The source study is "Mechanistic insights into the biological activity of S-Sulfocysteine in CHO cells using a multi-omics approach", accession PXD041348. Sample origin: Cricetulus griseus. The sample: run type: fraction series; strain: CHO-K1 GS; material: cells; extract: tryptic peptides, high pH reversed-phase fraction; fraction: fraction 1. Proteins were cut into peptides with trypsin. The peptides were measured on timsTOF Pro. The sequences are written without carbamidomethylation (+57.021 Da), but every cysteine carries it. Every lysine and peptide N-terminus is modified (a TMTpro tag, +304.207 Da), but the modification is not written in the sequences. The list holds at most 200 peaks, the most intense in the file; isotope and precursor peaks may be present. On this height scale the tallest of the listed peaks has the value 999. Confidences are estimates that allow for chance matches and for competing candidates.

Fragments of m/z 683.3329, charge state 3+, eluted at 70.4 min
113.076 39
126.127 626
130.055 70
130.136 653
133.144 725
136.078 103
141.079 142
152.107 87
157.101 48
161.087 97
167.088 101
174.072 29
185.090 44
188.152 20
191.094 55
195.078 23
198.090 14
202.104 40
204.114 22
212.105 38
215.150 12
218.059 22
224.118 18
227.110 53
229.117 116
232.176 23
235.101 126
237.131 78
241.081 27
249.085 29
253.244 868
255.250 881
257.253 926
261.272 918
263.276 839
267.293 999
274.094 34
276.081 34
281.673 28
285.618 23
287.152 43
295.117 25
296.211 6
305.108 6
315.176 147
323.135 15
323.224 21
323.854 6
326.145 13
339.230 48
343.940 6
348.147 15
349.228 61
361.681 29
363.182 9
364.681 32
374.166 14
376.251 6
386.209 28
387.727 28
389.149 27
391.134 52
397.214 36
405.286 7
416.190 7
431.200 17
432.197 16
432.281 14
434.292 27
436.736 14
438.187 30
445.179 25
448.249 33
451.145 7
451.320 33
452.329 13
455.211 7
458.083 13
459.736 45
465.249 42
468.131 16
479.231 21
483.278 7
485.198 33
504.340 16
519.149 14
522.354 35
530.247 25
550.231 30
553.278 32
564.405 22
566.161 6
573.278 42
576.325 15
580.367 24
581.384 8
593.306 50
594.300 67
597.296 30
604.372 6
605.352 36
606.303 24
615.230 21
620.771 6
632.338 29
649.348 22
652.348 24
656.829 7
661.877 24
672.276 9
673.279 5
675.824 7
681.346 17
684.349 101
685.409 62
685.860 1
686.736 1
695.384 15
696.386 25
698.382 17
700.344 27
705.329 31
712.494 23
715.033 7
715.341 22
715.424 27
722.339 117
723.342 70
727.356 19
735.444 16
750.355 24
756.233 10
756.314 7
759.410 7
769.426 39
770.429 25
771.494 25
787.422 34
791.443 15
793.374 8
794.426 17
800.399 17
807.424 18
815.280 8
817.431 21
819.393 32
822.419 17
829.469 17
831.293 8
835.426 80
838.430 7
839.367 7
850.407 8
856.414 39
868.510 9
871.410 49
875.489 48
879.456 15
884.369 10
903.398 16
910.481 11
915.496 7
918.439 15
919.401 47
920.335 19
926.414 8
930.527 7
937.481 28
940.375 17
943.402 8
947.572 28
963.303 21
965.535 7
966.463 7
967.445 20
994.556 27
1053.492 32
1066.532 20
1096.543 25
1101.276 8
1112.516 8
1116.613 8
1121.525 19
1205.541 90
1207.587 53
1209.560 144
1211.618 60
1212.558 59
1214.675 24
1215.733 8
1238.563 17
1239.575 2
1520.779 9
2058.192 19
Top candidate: CQELTQECDEK (0.90)
Explained intensity: 20%
Backbone bonds with an ion: 8 of 10
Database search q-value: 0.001
Stretches of unproven order: Q6-C8
Explained peaks: y1 451.320 | y2 580.367 | y3 695.384 | y6 1112.516 | b1 465.249 | b2 593.306 | b3 722.339 | b4 835.426 | y1-NH3 434.292 | y5-H2O 966.463 | y5-NH3 967.445 | b3-NH3 705.329 | b4-H2O 817.431 | tag reporter 126.127 | tag reporter 130.136 | tag reporter 133.144 | b3 13C 723.342